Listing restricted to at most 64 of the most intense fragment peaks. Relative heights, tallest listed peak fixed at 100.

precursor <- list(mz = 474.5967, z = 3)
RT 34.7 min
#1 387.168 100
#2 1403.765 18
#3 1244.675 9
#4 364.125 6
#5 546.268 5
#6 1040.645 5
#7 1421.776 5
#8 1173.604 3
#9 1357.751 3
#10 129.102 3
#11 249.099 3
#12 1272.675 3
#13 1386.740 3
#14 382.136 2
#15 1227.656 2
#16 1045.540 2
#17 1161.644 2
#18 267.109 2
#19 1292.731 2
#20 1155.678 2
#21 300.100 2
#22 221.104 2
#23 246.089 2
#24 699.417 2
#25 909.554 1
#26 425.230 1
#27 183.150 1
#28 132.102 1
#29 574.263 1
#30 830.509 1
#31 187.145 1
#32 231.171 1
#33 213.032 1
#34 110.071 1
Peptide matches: {"EHDPITKNKQVL": "99%"}
PTMs: none; Calculated monoisotopic mass: 1420.7674 Da; Explained intensity: 20%; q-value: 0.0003; From protein: Signal transducer and activator of transcription 1-alpha/beta (STAT1, P42224); Position in protein: 290-301; Measured neutral mass: 1420.768 Da
Peaks accounted for:
#1 387.168 100 = n/a
#2 1403.765 18 = n/a
#3 1244.675 9 = n/a
#4 364.125 6 = b3-H2O
#5 546.268 5 = n/a
#6 1040.645 5 = y9
#7 1421.776 5 = precursor
#8 1173.604 3 = b10-H2O
#9 1357.751 3 = n/a
#10 129.102 3 = n/a
#11 249.099 3 = b2-H2O
#12 1272.675 3 = b11-H2O
#13 1386.740 3 = n/a
#14 382.136 2 = b3
#15 1227.656 2 = n/a
#16 1045.540 2 = b9-H2O
#17 1161.644 2 = n/a
#18 267.109 2 = b2
#19 1292.731 2 = y11
#20 1155.678 2 = y10
#21 300.100 2 = n/a
#22 221.104 2 = n/a
#23 246.089 2 = n/a
#24 699.417 2 = n/a
#25 909.554 1 = n/a
#26 425.230 1 = n/a
#27 183.150 1 = n/a
#28 132.102 1 = y1
#29 574.263 1 = b5-H2O
#30 830.509 1 = y7
#31 187.145 1 = n/a
#32 231.171 1 = y2
#33 213.032 1 = n/a
#34 110.071 1 = H immonium

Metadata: The sample was prepared from Homo sapiens. The sample: material: primary tumor tissue (colon); clinical group: colorectal adenocarcinoma; extract: HLA class I peptides (W6/32 immunoprecipitation). The spectra come from peptides that were not subjected to protease digestion. The spectra were recorded on Orbitrap Ascend.